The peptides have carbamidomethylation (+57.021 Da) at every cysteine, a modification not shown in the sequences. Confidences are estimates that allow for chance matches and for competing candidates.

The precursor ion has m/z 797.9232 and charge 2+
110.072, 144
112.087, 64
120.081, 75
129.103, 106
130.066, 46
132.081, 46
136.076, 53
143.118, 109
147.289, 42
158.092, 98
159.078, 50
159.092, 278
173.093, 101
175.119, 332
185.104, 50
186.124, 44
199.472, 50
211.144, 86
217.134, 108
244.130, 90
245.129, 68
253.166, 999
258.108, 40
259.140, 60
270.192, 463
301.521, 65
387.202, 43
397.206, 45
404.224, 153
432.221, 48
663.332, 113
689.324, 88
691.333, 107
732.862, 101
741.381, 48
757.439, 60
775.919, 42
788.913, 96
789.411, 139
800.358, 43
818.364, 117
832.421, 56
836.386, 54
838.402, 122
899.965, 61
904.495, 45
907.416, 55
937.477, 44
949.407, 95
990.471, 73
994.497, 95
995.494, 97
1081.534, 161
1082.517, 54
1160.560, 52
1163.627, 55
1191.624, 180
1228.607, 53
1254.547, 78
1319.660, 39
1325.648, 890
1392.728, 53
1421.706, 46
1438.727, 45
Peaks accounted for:
175.119  y1
404.224  y3
691.333  y6
838.402  y7
937.477  y8
994.497  y9
1081.534  y10
1228.607  y11
1325.648  y12
663.332  y12++
741.381  y13++
270.192  b2
757.439  b7
904.495  b8
1191.624  b11
1319.660  b12
158.092  y1-NH3
259.140  y2-NH3
387.202  y3-NH3
732.862  y13-NH3++
253.166  b2-NH3
1163.627  a11
788.913  precursor-H2O++
789.411  precursor-NH3++
159.078  int(SA)
217.134  int(PF-CO)
244.130  int(SGV)
245.129  int(PF)
258.108  int(EQ)
112.087  imm. R-NH3
120.081  imm. F
995.494  y9 13C
Call: LRPFSGVFSAEQTR
P(correct): 0.99
Lower-ranked matches: none close
Molecular formula: C71H111N21O21; Calculated mass: 1593.8263 Da; Error: +3.5 ppm; Bond coverage: 11 of 13; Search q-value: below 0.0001; Residues the ladder does not order: S9-E11

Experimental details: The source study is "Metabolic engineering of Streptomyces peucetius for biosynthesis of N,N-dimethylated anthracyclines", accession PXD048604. Sample origin: Streptomyces peucetius subsp. caesius. For digestion, trypsin was used. Which instrument and fragmentation? Q Exactive HF and HCD.